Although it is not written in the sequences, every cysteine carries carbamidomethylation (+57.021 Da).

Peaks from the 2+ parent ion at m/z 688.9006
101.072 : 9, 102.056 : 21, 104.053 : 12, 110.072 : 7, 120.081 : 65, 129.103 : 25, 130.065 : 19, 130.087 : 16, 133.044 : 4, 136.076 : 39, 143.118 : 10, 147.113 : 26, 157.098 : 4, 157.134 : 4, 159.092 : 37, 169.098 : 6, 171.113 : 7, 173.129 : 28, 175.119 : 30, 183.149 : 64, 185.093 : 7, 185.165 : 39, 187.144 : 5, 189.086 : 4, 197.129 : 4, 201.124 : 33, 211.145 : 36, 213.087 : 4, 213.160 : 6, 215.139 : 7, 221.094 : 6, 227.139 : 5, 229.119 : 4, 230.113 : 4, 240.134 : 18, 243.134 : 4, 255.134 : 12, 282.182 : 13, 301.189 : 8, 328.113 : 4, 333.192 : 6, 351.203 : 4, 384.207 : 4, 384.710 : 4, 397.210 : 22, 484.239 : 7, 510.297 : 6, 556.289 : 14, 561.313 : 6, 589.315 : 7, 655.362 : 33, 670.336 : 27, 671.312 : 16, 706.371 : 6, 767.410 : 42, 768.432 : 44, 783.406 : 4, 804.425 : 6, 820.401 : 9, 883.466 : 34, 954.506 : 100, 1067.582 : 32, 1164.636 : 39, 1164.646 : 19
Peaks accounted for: y1 175.119; y4 556.289; y5 655.362; y6 768.432; y7 883.466; y8 954.506; y9 1067.582; y10 1164.646; b2 213.160; a2 185.165; int. PLA 282.182; int. PLAD 397.210; F immonium 120.081
Plausible peptides:
#1 LVPLADIVFFSR	0.99
Formula: C67H105N15O16
Calculated mass: 1375.7864 Da
Error: +0.2 ppm
Matched intensity: 39%
Backbone bonds with an ion: 8 of 11
Source protein: Uncharacterized protein (Tb11.02.0190, Q386Q1)
Species: Trypanosoma brucei
Observed mass: 1375.787 Da

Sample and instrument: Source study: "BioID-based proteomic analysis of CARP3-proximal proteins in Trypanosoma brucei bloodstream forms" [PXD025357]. The sample originates from Trypanosoma brucei. The sample: material: cells; time: bloodstream form. The digesting enzyme was trypsin. Measured on Q Exactive. Fragment peaks have been charge-reduced to 1+ wherever their charge could be determined.